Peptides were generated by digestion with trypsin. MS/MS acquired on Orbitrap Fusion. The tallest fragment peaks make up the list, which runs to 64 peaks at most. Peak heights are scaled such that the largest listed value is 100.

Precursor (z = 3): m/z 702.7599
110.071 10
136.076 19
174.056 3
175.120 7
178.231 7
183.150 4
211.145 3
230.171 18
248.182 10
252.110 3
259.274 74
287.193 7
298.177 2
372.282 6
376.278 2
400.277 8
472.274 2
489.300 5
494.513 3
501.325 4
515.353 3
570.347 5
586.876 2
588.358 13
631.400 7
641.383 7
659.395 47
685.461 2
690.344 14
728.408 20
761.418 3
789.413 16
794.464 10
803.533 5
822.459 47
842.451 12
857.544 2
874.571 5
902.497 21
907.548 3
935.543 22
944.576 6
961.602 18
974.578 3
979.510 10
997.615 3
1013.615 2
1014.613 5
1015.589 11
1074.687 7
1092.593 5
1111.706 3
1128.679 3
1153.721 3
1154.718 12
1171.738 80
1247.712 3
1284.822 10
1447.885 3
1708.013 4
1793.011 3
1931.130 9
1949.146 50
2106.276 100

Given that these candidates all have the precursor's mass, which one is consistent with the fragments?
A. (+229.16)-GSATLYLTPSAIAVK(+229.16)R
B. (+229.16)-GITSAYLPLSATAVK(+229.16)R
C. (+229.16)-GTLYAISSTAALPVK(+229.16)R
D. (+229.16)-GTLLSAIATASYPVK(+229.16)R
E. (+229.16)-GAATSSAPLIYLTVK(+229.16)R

Result: B, (+229.16)-GITSAYLPLSATAVK(+229.16)R. The number of matched b and y ions is 8 for A, 15 for B, 5 for C, 4 for D and 2 for E.

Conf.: 0.99
Ion assignments:
- 136.076: imm Y
- 175.120: y1+
- 183.150: internal LP-CO
- 211.145: internal LP
- 230.171: intact tag
- 287.193: b1+
- 298.177: internal PLS
- 372.282: a2+
- 400.277: b2+
- 501.325: b3+
- 515.353: y2-NH3+
- 570.347: b4-H2O+
- 588.358: b4+
- 631.400: a5+
- 641.383: b5-H2O+
- 659.395: b5+
- 685.461: y4-NH3+
- 794.464: a6+
- 803.533: y5+
- 822.459: b6+
- 857.544: y6-NH3+
- 874.571: y6+
- 907.548: a7+
- 935.543: b7+
- 944.576: y7-NH3+
- 961.602: y7+
- 1074.687: y8+
- 1153.721: y9-H2O+
- 1154.718: y9-NH3+
- 1171.738: y9+
- 1284.822: y10+
- 1447.885: y11+
- 2106.276: prec+